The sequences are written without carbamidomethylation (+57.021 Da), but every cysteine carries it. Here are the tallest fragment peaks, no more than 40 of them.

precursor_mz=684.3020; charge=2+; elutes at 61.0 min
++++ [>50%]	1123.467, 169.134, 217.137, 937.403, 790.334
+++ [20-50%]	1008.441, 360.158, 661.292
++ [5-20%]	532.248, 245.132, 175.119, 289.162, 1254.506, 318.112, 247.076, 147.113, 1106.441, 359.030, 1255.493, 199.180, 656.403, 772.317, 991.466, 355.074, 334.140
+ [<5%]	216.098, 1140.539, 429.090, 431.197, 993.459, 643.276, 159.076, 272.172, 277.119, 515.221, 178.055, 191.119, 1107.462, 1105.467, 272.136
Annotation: 175.119 is y1 | 289.162 is y2 | 532.248 is y4 | 661.292 is y5 | 790.334 is y6 | 937.403 is y7 | 1008.441 is y8 | 1123.467 is y9 | 1254.506 is y10 | 245.132 is b2 | 360.158 is b3 | 431.197 is b4 | 272.136 is y2-17 | 515.221 is y4-17 | 643.276 is y5-18 | 772.317 is y6-18 | 1105.467 is y9-18 | 1106.441 is y9-17 | 217.137 is a2 | 247.076 is MD internal | 277.119 is FE internal | 318.112 is MDA internal | 334.140 is DAF internal
Peptide call: LMDAFEENENR
Certainty: 0.99
Close rivals: -
PTMs: none
Elemental formula: C56H86N16O22S
Theoretical neutral mass: 1366.5823 Da
Bonds covered: 9 of 10
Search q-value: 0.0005
Precursor neutral mass: 1366.589 Da
Residues whose order the peaks leave open: N8-E9

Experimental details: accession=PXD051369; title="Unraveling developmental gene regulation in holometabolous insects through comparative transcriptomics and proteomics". The specimen is from Bombyx mori. Conditions of this sample: material: whole animal; time: egg, freshly laid (white); stage: egg. The sample was digested using trypsin. Note that the data were acquired on Orbitrap Exploris 480 with HCD fragmentation.